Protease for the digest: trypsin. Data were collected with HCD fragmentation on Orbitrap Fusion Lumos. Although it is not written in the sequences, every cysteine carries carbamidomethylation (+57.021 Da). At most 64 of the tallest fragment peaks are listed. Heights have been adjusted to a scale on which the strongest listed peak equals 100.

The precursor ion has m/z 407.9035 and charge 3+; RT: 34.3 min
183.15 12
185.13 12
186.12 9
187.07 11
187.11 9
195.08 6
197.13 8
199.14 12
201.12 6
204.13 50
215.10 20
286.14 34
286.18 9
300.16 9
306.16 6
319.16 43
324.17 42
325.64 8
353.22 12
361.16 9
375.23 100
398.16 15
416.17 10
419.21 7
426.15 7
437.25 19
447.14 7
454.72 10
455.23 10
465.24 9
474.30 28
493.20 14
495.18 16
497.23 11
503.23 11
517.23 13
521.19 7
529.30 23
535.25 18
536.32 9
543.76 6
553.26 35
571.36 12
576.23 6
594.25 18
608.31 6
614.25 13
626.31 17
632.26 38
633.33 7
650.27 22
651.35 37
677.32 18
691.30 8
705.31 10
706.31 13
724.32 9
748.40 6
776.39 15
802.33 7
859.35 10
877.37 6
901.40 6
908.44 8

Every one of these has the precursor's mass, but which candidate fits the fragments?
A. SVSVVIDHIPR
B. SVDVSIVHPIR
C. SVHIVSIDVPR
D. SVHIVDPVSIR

D. Matched fragment ions of the b and y series: 1 for A, 1 for B, 5 for C and 10 for D.

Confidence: 0.99
Labelled peaks: [(187.11, "b2"), (286.18, "y5^2"), (306.16, "b3-18"), (324.17, "b3"), (375.23, "y3"), (437.25, "b4"), (465.24, "int. HIVD"), (474.30, "y4"), (536.32, "b5"), (571.36, "y5"), (633.33, "b6-18"), (651.35, "b6"), (748.40, "b7")]